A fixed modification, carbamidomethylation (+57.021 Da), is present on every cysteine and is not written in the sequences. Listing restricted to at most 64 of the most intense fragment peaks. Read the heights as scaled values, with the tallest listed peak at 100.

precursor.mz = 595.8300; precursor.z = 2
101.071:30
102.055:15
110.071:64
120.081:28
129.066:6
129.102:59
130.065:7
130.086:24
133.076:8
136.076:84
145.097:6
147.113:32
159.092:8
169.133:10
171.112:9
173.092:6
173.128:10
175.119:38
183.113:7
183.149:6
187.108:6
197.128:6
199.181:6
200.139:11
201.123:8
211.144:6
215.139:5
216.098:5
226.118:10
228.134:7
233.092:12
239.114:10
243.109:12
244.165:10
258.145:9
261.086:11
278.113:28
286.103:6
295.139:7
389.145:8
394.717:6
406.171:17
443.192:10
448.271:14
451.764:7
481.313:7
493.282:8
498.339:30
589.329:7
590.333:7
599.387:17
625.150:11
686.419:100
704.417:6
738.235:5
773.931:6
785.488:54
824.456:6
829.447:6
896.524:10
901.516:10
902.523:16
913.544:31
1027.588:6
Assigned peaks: 175.119 -> y1 | 498.339 -> y4 | 599.387 -> y5 | 686.419 -> y6 | 785.488 -> y7 | 913.544 -> y8 | 1027.588 -> y9 | 278.113 -> b2 | 406.171 -> b3 | 481.313 -> y4-NH3 | 896.524 -> y8-NH3 | 448.271 -> y8-H2O++ | 261.086 -> b2-NH3 | 389.145 -> b3-NH3 | 183.149 -> internal PL-CO | 187.108 -> internal VS | 200.139 -> internal QV-CO | 211.144 -> internal PL | 228.134 -> internal QV | 243.109 -> internal NQ | 101.071 -> imm(Q) | 136.076 -> imm(Y)
Suggested sequence: YNQVSTPLLR
Estimated probability: 99%
Modified residues: none; Precursor mass error: -0.1 ppm; Bond coverage: 7 of 9; Cleavage: one end was not made by the enzyme; Residues whose order the peaks leave open: P7-L9

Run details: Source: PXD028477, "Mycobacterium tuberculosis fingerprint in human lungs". The study's record names Homo sapiens and Mycobacterium tuberculosis H37Rv. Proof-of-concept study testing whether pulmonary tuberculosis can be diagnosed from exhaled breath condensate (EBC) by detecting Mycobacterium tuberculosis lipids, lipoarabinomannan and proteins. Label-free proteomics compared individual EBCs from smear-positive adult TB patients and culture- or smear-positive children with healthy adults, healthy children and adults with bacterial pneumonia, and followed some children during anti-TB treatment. Conditions of this sample: material: exhaled breath condensate; extract: total protein, trypsin digest. The proteins were cleaved with trypsin. Note that the instrument was Q Exactive HF-X.